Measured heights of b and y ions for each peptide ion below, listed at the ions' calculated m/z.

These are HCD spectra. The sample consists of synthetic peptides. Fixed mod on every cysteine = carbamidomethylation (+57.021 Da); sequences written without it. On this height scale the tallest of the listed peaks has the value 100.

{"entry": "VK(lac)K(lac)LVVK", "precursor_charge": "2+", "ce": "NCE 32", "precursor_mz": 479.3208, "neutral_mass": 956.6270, "mz": [147.113, 246.181, 300.192, 307.200, 345.250, 356.734, 429.787, 458.334, 500.308, 613.392, 658.450, 712.460, 811.529, 858.566], "intensity": [68, 27, 31, 1, 16, 1, 32, 13, 20, 21, 100, 15, 2, 70], "label": ["y1", "y2", "b2", "b4^2", "y3", "b5^2", "y6^2", "y4", "b3", "b4", "y5", "b5", "b6", "y6"]}

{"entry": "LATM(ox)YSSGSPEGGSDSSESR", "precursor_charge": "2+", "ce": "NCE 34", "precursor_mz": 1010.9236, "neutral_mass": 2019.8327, "mz": [175.119, 262.151, 565.258, 881.360, 1107.455, 1194.487, 1251.508, 1338.540, 1425.572, 1588.636], "intensity": [19, 15, 37, 33, 100, 13, 36, 29, 38, 11], "label": ["y1", "y2", "y5", "y9", "y11", "y12", "y13", "y14", "y15", "y16"]}

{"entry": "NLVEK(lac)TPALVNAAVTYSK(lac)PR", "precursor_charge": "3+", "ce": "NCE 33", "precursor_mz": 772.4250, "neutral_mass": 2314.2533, "mz": [175.119, 228.134, 272.172, 327.203, 456.245, 463.253, 559.320, 722.383, 823.431, 922.494, 922.499, 925.499, 993.536, 1064.573, 1178.616], "intensity": [86, 66, 23, 33, 22, 16, 26, 59, 100, 62, 62, 15, 53, 19, 42], "label": ["y1", "b2", "y2", "b3", "b4", "b8^2", "y4", "y5", "y6", "b17^2", "y7", "b8", "y8", "y9", "y10"]}

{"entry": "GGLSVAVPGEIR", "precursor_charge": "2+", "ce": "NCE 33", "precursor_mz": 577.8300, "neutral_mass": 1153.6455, "mz": [115.050, 175.119, 228.134, 288.203, 315.166, 420.751, 464.267, 571.320, 584.340, 670.388, 741.425, 840.494, 927.526], "intensity": [52, 90, 26, 30, 13, 13, 13, 86, 9, 24, 100, 39, 38], "label": ["b2", "y1", "b3", "y2", "b4", "y8^2", "y9^2", "y5", "b7", "y6", "y7", "y8", "y9"]}

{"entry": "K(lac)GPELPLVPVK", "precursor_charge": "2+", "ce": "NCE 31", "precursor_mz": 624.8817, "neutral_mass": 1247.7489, "mz": [147.113, 246.181, 258.145, 299.166, 343.234, 355.198, 442.302, 484.240, 496.313, 555.386, 597.324, 652.439, 694.377, 765.523, 807.461, 894.566, 906.529, 991.619, 1003.582, 1048.640], "intensity": [66, 10, 47, 2, 100, 6, 8, 12, 30, 1, 17, 43, 8, 16, 8, 8, 12, 47, 1, 17], "label": ["y1", "y2", "b2", "b5^2", "y3", "b3", "y4", "b4", "y9^2", "y5", "b5", "y6", "b6", "y7", "b7", "y8", "b8", "y9", "b9", "y10"]}

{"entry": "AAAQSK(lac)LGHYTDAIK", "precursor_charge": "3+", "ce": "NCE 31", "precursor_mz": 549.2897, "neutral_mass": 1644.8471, "mz": [143.081, 147.113, 214.119, 260.197, 331.234, 342.177, 355.690, 400.219, 424.219, 446.261, 452.730, 509.272, 547.309, 550.280, 609.330, 629.325, 652.846, 658.318, 693.836, 710.372, 716.875, 750.378, 752.394, 787.912, 847.431, 904.452, 1017.536, 1217.652, 1304.684, 1315.628], "intensity": [100, 62, 11, 11, 19, 4, 1, 1, 5, 4, 9, 7, 11, 18, 13, 1, 47, 1, 1, 15, 5, 1, 23, 6, 4, 36, 19, 6, 8, 1], "label": ["b2", "y1", "b3", "y2", "y3", "b4", "y6^2", "b8^2", "y7^2", "y4", "y8^2", "y9^2", "y5", "b10^2", "y10^2", "b6", "y11^2", "b12^2", "b13^2", "y6", "y12^2", "b14^2", "y13^2", "y14^2", "y7", "y8", "y9", "y10", "y11", "b12"]}